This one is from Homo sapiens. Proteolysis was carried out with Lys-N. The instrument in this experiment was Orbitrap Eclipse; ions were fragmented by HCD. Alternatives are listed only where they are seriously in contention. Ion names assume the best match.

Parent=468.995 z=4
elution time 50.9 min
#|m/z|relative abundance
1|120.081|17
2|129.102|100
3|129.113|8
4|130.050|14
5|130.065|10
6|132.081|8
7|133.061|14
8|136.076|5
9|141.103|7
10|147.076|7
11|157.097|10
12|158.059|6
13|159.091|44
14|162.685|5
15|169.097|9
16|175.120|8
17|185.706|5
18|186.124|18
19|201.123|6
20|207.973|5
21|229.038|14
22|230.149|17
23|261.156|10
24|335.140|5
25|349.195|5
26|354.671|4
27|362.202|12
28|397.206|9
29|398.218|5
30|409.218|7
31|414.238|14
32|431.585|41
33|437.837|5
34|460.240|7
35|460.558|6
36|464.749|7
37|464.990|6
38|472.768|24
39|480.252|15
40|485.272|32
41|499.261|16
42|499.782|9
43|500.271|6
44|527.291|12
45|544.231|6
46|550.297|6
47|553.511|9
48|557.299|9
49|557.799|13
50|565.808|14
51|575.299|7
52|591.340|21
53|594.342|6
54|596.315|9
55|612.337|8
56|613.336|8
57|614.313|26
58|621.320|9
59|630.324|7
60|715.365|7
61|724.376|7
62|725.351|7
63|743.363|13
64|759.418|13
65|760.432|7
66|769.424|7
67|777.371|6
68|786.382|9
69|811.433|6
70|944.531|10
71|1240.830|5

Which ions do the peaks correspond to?
y1+ at 133.061, y2+ at 261.156, y3+ at 362.202, y4+ at 499.261, y5+ at 612.337, y6+ at 759.418, y8+ at 944.531, y8++ at 472.768, y9++ at 565.808, y10++ at 630.324, b2+ at 186.124, b4+ at 414.238, b5+ at 485.272, b6+ at 614.313, b7+ at 743.363, y5-H2O+ at 594.342, y9-NH3++ at 557.299, y10-H2O++ at 621.320, y13-NH3++ at 786.382, b2-NH3+ at 169.097, b4-NH3+ at 397.206, b6-H2O+ at 596.315, b7-H2O+ at 725.351, a7+ at 715.365, int(GV-CO) at 129.102, int(GV) at 157.097, int(TK) at 230.149, int(FLH) at 398.218, imm F at 120.081, imm W at 159.091

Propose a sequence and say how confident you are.
KGVEAEEWGKFLHTKN
Est. probability: 0.99
Other contenders: none found

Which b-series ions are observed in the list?
b2, b4, b5, b6 and b7.

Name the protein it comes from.
Isoform 6 of Dynamin-1-like protein (DNM1L, O00429-6), residues 96 to 111.

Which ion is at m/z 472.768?
m/z 472.768 is due to y8++, that is, the last 8 residues (GKFLHTKN), charge 2+.

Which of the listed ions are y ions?
y1, y2, y3, y4, y5, y6, y8, y9 and y10.